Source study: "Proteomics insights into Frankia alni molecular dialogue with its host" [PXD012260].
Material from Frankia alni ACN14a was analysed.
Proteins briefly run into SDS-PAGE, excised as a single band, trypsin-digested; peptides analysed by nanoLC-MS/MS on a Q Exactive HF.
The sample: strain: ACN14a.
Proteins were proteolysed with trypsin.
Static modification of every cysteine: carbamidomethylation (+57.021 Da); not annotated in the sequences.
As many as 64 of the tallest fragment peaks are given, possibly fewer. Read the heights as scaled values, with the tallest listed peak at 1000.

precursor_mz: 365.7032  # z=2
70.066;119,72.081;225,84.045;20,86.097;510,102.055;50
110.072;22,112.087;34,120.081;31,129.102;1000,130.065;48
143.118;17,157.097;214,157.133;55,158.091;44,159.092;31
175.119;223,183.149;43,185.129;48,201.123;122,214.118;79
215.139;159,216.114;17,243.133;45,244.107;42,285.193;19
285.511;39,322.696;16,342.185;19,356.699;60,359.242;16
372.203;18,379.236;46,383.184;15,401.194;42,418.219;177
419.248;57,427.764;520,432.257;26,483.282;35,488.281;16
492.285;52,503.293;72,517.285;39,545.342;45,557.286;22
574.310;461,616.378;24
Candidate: GVGVGWR
Match probability: 0.95
Modified residues: none; Mass error: -0.5 ppm; Matched intensity: 54%; Cleavages seen: 4 of 6; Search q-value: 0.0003; Protein match: Methyltransferase (FRAAL3697, Q0RJH2); Protein positions: 46-52; Protein's organism: Frankia alni; Stretches of unproven order: G1-V2, G5-W6
Explained peaks:
70.066;119 (?),72.081;225 (Imm-V),84.045;20 (?),86.097;510 (?),102.055;50 (?)
110.072;22 (?),112.087;34 (Imm-R-NH3),120.081;31 (?),129.102;1000 (a2),130.065;48 (?)
143.118;17 (?),157.097;214 (b2),157.133;55 (?),158.091;44 (y1-NH3),159.092;31 (Imm-W)
175.119;223 (y1),183.149;43 (?),185.129;48 (?),201.123;122 (?),214.118;79 (b3)
215.139;159 (?),216.114;17 (int GW-CO),243.133;45 (?),244.107;42 (int GW),285.193;19 (?)
285.511;39 (?),322.696;16 (?),342.185;19 (?),356.699;60 (p-H2O++),359.242;16 (?)
372.203;18 (?),379.236;46 (?),383.184;15 (?),401.194;42 (y3-NH3),418.219;177 (y3)
419.248;57 (?),427.764;520 (?),432.257;26 (?),483.282;35 (?),488.281;16 (?)
492.285;52 (?),503.293;72 (?),517.285;39 (y4),545.342;45 (?),557.286;22 (y5-NH3)
574.310;461 (y5),616.378;24 (?)